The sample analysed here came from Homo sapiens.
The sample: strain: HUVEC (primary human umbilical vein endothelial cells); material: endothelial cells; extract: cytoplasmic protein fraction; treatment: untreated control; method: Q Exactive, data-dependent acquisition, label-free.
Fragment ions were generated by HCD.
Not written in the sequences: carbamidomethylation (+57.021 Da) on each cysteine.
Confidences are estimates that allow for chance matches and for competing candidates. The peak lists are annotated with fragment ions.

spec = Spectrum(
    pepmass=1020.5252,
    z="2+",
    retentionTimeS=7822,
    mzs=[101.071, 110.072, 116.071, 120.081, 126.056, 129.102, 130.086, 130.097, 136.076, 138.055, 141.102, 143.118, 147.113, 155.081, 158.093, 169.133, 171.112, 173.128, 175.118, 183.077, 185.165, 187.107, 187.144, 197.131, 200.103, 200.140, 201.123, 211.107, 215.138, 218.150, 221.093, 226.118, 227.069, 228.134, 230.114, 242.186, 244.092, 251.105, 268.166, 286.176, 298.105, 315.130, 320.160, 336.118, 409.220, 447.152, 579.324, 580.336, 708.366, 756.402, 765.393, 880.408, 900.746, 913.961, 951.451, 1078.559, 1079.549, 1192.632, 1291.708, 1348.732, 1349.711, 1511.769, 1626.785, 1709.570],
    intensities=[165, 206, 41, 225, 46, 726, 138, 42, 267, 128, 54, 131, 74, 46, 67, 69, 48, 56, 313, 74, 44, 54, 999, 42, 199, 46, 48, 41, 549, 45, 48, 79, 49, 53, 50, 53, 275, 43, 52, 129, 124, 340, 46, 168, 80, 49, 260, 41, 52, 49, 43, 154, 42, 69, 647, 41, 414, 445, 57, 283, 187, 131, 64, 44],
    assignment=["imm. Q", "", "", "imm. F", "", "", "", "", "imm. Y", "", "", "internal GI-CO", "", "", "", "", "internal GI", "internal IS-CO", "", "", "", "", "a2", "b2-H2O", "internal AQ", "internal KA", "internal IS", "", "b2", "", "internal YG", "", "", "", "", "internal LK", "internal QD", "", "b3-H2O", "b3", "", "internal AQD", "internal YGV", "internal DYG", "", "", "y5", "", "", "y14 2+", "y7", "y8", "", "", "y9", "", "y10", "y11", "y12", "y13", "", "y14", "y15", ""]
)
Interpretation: TIAQDYGVLKADEGISFRG [0.98]
PTMs: none
Chemical formula: C90H142N24O30
Theoretical neutral mass: 2039.0324 Da
Error: +1.7 ppm
Matched intensity: 67%
Cleavages seen: 12 of 18
Neutral mass: 2039.036 Da